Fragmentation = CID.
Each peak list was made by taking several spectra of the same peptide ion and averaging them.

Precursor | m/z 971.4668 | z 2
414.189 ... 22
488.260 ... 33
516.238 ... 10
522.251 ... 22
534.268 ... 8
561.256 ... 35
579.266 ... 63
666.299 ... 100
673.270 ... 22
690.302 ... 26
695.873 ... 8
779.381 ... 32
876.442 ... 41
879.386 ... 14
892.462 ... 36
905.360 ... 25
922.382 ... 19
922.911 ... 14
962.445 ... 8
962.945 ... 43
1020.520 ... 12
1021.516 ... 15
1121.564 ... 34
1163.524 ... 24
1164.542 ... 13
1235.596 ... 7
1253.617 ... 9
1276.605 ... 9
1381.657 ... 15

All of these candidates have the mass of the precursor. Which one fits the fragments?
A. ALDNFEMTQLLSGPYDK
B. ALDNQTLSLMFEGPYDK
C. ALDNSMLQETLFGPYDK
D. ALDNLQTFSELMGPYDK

Option A: ALDNFEMTQLLSGPYDK.

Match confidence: 99%
Explained peaks: 522.251 = y4 | 579.266 = y5 | 666.299 = y6 | 779.381 = y7 | 892.462 = y8 | 1020.520 = y9 | 1121.564 = y10 | 1381.657 = y12 | 879.386 = y15++ | 414.189 = b4 | 561.256 = b5 | 690.302 = b6 | 922.382 = b8 | 1163.524 = b10 | 1276.605 = b11 | 673.270 = b6-NH3 | 905.360 = b8-NH3 | 962.445 = p-H2O++ | 962.945 = p-NH3++ | 1021.516 = y9 13C | 1164.542 = b10 13C